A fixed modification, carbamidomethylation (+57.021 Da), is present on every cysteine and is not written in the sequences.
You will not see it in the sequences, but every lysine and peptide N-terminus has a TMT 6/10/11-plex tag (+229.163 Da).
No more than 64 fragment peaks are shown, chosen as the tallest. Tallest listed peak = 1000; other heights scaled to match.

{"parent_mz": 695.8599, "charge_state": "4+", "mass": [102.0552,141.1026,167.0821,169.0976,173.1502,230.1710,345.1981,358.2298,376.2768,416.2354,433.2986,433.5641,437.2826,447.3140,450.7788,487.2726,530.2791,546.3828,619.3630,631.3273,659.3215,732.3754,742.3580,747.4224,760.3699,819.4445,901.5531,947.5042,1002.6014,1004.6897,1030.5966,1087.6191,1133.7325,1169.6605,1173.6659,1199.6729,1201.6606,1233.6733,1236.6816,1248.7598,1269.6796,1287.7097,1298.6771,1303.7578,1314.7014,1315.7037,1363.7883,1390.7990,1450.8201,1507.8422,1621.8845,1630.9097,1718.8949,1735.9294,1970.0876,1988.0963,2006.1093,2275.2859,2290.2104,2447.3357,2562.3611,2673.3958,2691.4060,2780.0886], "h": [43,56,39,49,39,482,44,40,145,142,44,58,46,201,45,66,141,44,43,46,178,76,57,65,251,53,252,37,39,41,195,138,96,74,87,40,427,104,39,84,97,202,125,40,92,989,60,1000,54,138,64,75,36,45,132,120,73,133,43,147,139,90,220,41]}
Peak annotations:
| m/z | ion |
|---|---|
| 102.0552 | imm. E |
| 230.1710 | tag ion |
| 358.2298 | b1 |
| 376.2768 | y1 |
| 530.2791 | b3 |
| 546.3828 | y3 |
| 631.3273 | a4 |
| 659.3215 | b4 |
| 732.3754 | a5 |
| 742.3580 | b5-18 |
| 760.3699 | b5 |
| 1004.6897 | y5 |
| 1133.7325 | y6 |
| 1248.7598 | y7 |
| 1363.7883 | y8 |
| 1450.8201 | y9 |
| 1507.8422 | y10 |
| 1621.8845 | y11 |
| 1718.8949 | y12-17 |
| 1735.9294 | y12 |
Best hit: QGDETPSTNNGSDDEKTGLK (0.98)
Modifications: only the fixed ones; Chemical formula: C106[13C]12H193N28[15N]3O45; Error: +0.9 ppm; Backbone bonds with an ion: 14 of 19; Organism: Homo sapiens; Measured neutral mass: 2779.410 Da

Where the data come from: Species: Homo sapiens. Conditions of this sample: strain: iPSC line with NKX2-1 GFP and SFTPC tdTomato reporters; material: iPSC-derived alveolar epithelial type 2 cells; genotype: doxycycline-inducible KRAS G12D in AAVS1; extract: whole proteome; tmt mix: doxycycline vs vehicle. Protease for the digest: trypsin. Which instrument? Q Exactive HF-X. Where isotope peaks gave a fragment's charge, it was converted to its singly charged m/z.